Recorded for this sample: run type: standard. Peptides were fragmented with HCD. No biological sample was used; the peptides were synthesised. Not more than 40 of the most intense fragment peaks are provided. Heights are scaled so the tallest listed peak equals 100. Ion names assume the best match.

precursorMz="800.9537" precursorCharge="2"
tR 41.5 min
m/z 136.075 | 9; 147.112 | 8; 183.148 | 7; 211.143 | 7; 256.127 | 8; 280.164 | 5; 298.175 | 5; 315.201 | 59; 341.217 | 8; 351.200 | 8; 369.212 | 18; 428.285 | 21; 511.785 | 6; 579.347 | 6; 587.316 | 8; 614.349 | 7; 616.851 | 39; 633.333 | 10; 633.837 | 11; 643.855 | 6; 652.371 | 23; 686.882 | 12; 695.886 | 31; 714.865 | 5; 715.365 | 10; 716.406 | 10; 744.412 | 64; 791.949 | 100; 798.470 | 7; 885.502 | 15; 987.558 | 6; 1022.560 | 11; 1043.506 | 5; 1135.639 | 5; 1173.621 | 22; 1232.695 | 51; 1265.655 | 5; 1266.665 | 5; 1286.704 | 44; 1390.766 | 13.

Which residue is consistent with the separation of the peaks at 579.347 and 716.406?
The gap comes to 137.059. The residue that fits is histidine (H), residue mass 137.059.

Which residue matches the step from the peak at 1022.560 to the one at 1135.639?
It works out to 113.079, which fits leucine or isoleucine (L/I) (residue mass 113.084).

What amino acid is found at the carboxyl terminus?
Lysine (K)

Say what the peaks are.
147.112: y1, 315.201: y3, 428.285: y4, 614.349: y6, 798.470: y8, 885.502: y9, 1022.560: y10, 511.785: y10(2+), 1135.639: y11, 1232.695: y12, 616.851: y12(2+), 652.371: y13(2+), 1390.766: y14, 695.886: y14(2+), 744.412: y15(2+), 211.143: b2, 298.175: b3, 369.212: b4, 579.347: b6, 716.406: b7, 987.558: b10, 1173.621: b12, 587.316: b12(2+), 1286.704: b13, 643.855: b13(2+), 686.882: y14-18(2+), 280.164: b3-18, 351.200: b4-18, 183.148: a2, 341.217: a4, 791.949: prec-18(2+), 256.127: int(PSA)

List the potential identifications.
1) LPSAPLHSALGELPAK | secure

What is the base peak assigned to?
m/z 791.949 corresponds to prec-18(2+), i.e. the whole peptide after loss of water.

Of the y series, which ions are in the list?
y1, y3, y4, y6, y8, y9, y10, y11, y12, y13, y14 and y15.